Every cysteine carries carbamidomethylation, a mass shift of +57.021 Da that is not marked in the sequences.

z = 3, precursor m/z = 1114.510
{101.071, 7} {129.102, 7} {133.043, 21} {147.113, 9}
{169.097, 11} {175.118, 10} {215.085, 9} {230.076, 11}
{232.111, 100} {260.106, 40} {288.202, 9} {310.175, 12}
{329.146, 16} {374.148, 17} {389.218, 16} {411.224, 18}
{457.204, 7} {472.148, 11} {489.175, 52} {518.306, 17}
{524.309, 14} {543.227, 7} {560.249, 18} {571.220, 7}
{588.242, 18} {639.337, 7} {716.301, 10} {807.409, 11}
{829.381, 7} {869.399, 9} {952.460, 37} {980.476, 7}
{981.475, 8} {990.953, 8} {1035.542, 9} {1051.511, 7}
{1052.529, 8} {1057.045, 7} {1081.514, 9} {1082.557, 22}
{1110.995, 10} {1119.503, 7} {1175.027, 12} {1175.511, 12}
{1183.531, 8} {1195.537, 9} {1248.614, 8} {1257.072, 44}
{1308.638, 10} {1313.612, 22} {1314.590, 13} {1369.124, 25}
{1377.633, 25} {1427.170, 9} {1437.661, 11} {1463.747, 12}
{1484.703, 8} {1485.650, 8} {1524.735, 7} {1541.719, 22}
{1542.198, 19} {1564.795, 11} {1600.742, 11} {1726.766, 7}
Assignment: CVNDVQIFQQEGWHYELNEPSEDITYK
Match probability: 99%
Chemical formula: C148H213N37O50S; Intensity explained: 75%; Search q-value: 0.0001; Organism: Marchantia polymorpha; Residues whose order the peaks leave open: C1-V2, Q10-E11, G12-W13, P20-E22
Marked peaks:
ion	m/z
a2	232.111
b4	489.175
y20++	1257.072
b2	260.106
y8	952.460
y22-NH3++	1369.124
y22++	1377.633
y21++	1313.612
y25++	1541.719
a1	133.043
b5	588.242
y3	411.224
a5	560.249
b3	374.148
int. VND	329.146
int. QIF	389.218
y4	524.309
y2	310.175
y19-NH3++	1175.027
int. ND	230.076
y12	1437.661
y13	1600.742
b4-NH3	472.148
y18-NH3++	1110.995
b6	716.301
y11	1308.638
y23++	1427.170
y10	1195.537
y14++	869.399
y1	147.113
y9	1081.514
y19++	1183.531
y24++	1484.703
y16++	990.953
b5-NH3	571.220
y18++	1119.503
immonium Q	101.071
y1-H2O	129.102
int. NDVQ	457.204
b7	829.381
y5	639.337

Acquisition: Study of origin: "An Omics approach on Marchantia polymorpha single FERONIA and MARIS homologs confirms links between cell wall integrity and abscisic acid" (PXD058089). Biological source: Marchantia polymorpha. Experimental condition: run type: fraction series; material: thallus with rhizoids; pooled conditions: Tak-1, Tak-2, Mpfer-1, Mpmri-1; extract: strong cation exchange fractionation; fraction: SCX fraction 7. The protease here was trypsin. Acquisition: HCD on Q Exactive Plus.